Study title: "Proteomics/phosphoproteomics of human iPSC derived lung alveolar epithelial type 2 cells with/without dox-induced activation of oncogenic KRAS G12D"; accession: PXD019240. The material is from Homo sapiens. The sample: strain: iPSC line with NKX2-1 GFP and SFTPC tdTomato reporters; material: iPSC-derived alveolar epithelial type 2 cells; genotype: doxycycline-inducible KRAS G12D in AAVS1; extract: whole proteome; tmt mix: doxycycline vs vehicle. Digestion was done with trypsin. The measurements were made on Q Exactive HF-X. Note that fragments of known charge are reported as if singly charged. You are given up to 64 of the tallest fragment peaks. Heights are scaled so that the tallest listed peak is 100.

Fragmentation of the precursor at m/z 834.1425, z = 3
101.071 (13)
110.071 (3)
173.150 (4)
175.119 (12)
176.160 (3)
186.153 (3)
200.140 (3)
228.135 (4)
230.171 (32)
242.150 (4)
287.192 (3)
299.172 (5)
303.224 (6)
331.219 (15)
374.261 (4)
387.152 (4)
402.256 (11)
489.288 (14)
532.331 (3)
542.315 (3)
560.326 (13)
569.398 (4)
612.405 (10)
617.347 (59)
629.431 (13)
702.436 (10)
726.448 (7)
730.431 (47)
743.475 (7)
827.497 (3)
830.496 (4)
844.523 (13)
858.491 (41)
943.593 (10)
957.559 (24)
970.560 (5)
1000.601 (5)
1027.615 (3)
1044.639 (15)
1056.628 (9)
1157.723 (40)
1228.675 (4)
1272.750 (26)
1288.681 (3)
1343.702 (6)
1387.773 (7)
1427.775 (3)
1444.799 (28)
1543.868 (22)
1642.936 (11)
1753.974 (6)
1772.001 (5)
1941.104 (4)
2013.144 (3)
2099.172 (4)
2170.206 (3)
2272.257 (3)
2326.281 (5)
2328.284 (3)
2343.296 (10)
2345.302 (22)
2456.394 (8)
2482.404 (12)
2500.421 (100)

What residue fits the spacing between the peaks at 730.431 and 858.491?
For a gap of 128.060, the match is glutamine (Q), with residue mass 128.059.

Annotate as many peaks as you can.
{"y1": 175.119, "y3": 629.431, "y4": 743.475, "y5": 844.523, "y6": 943.593, "y7": 1044.639, "y8": 1157.723, "y9": 1272.750, "y10": 1387.773, "y11": 1444.799, "y12": 1543.868, "y13": 1642.936, "y16": 1941.104, "y18": 2099.172, "y19": 2170.206, "b1": 331.219, "b2": 402.256, "b3": 489.288, "b4": 560.326, "b5": 617.347, "b6": 730.431, "b7": 858.491, "b8": 957.559, "b9": 1056.628, "b11": 1228.675, "b12": 1343.702, "y3-NH3": 612.405, "y4-NH3": 726.448, "y5-NH3": 827.497, "y7-NH3": 1027.615, "y11-NH3": 1427.775, "y14-NH3": 1753.974, "b4-H2O": 542.315, "a1": 303.224, "a2": 374.261, "a4": 532.331, "a6": 702.436, "a7": 830.496, "precursor": 2500.421, "QV-CO internal": 200.140, "QV internal": 228.135, "IQ internal": 242.150, "GIQ internal": 299.172, "VGDD internal": 387.152, "imm(Q)": 101.071, "intact tag": 230.171}

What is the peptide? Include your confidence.
(tmt)-TASAGIQVVGDDLTVTNPK(tmt)R (99%)

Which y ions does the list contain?
y1, y3, y4, y5, y6, y7, y8, y9, y10, y11, y12, y13, y16, y18 and y19.

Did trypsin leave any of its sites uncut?
missed=1; after K19.

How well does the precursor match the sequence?
Against the calculated m/z of 834.1427, the error is -0.2 ppm.